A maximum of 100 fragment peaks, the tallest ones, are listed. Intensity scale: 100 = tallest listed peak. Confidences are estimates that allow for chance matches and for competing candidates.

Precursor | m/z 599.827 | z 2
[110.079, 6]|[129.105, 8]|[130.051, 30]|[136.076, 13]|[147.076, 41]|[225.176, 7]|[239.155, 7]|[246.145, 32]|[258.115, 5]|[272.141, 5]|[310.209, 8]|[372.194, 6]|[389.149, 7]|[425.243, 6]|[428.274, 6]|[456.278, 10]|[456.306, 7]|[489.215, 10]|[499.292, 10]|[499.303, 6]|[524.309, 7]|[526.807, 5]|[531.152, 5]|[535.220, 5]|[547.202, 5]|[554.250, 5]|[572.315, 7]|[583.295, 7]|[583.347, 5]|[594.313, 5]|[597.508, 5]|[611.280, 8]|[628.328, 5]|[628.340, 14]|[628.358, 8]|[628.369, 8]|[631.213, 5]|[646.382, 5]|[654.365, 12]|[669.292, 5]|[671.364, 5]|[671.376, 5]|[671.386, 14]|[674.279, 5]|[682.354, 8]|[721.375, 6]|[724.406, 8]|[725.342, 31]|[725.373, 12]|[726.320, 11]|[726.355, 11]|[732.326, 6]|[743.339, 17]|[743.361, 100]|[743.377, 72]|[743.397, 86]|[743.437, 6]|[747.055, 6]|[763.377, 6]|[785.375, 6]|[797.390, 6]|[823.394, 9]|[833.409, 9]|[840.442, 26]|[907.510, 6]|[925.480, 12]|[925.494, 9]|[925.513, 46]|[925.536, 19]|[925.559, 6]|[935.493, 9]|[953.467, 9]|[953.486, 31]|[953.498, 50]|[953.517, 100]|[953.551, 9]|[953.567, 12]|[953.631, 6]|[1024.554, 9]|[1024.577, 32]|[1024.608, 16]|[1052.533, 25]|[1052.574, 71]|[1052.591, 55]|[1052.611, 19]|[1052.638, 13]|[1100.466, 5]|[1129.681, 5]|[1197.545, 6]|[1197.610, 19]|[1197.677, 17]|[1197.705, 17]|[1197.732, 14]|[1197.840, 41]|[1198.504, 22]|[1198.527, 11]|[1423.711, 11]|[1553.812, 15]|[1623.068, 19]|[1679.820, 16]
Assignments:
- y1-NH3, 130.051
- y1, 147.076
- y2, 246.145
- PLV internal, 310.209
- b7^2+, 372.194
- DPLV internal, 425.243
- b4, 428.274
- y4, 456.278
- b5, 499.303
- b10^2+, 526.807
- b6, 628.340
- y6-H2O, 682.354
- b7-H2O, 725.342
- b7-NH3, 726.355
- b7, 743.361
- b8-NH3, 823.394
- b8, 840.442
- a9, 925.513
- b9-H2O, 935.493
- b9, 953.498
- y10-H2O, 1024.554
- a10, 1024.577
- b10, 1052.574
Best candidate: RLSAAEDPLVQ
Confidence: good
Modified residues: none
Elemental formula: C51H87N15O18
Bonds covered: 7 of 10
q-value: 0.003
Source protein: Lanosterol synthase (LSS, P48449)
Residues: 247-257
Protein's organism: Homo sapiens
Measured neutral mass: 1197.639 Da
Residues the ladder does not order: R1-A4

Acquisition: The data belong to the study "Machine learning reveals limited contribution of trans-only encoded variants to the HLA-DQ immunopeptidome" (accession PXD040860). This sample is of Homo sapiens origin. Recorded for this sample: run type: fraction series; strain: IHW09063; material: HLA-homozygous B lymphoblastoid cells; medium: RPMI with 15% fetal bovine serum and sodium pyruvate; extract: HLA-DQ-bound peptides (SPVL3 antibody affinity eluate); fraction: RP-HPLC fraction 19. These are peptides measured without any protease digest. What were the spectra measured on? TripleTOF 5600.